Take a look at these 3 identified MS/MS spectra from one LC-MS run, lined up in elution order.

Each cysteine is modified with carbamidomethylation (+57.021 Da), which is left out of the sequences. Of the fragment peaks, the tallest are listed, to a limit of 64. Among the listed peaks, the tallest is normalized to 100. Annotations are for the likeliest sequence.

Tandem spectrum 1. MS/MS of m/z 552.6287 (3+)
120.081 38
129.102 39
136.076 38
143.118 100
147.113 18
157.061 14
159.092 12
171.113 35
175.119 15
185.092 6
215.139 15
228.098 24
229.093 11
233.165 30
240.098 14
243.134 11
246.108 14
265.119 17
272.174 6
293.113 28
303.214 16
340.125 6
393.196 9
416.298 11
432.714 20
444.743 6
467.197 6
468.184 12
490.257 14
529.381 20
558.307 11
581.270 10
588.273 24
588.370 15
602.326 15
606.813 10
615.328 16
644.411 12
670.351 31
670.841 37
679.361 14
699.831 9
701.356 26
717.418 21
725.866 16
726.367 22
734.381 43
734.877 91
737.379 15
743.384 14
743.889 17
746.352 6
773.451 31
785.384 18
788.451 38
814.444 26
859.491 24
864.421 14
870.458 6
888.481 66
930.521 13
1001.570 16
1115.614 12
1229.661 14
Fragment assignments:
y1-18	129.102
a2	143.118
y1	147.113
b2	171.113
int. NN	229.093
y2	303.214
y3	416.298
y7^2+	444.743
y4	529.381
y9^2+	558.307
y10-17^2+	606.813
y10^2+	615.328
y5	644.411
y11-18^2+	670.351
y11-17^2+	670.841
y11^2+	679.361
y12-18^2+	734.381
y12-17^2+	734.877
y12^2+	743.384
y12^2+ isotope	743.889
y6	773.451
y7-18	870.458
y7	888.481
y8	1001.570
y9	1115.614
y10	1229.661
Proposed sequence: AVQQNNLDEDLIRK - 99%
From protein: Ubiquitin-like modifier-activating enzyme 1 (UBA1, P22314); Protein's organism: Homo sapiens

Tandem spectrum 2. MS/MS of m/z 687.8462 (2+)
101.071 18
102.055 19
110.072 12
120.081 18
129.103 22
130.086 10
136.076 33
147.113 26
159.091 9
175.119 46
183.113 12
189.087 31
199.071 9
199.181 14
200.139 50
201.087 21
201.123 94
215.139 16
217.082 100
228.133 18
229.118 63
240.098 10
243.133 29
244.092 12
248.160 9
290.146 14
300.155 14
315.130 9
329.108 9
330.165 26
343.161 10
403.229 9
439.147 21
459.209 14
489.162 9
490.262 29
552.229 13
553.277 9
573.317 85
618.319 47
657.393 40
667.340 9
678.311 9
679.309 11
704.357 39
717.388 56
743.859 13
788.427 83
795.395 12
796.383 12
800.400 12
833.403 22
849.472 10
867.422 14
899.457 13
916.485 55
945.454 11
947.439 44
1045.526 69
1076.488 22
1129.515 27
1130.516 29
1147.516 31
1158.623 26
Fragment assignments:
imm. Q	101.071
imm. E	102.055
y1	175.119
a2	189.087
b2-18	199.071
b2	217.082
y2	290.146
b3	330.165
y3	403.229
b4	459.209
y4	490.262
y5	618.319
y6	717.388
y7	788.427
b8-18	867.422
y8-17	899.457
y8	916.485
y9	1045.526
Proposed sequence: SEIEQAVQSLDR - 99%
From protein: Actin-related protein 2/3 complex subunit 5-like protein (ARPC5L, Q9BPX5); Protein's organism: Homo sapiens

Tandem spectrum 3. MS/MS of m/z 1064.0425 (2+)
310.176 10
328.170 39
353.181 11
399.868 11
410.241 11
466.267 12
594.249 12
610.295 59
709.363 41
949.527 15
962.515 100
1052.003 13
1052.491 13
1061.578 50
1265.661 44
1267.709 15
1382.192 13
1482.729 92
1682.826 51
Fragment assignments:
y2	310.176
b3-18	328.170
int. PVVGG	410.241
y5	610.295
y6	709.363
y9	962.515
y10	1061.578
y12	1265.661
y14	1482.729
y16	1682.826
Proposed sequence: LTMVSLGCGFVGPVVGGWYK - 90%
From protein: Mitochondrial inner membrane protein Mpv17 (MPV17, P39210); Protein's organism: Homo sapiens

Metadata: Sample origin: Homo sapiens. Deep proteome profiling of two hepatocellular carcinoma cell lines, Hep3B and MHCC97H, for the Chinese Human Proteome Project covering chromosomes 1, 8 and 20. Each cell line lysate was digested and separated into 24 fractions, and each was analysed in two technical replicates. Recorded for this sample: run type: fraction series; strain: Hep3B; material: cells; health: hepatocellular carcinoma; method: Q Exactive, data-dependent LC-MS/MS; fraction: fraction 22. The experiment used HCD for fragmentation.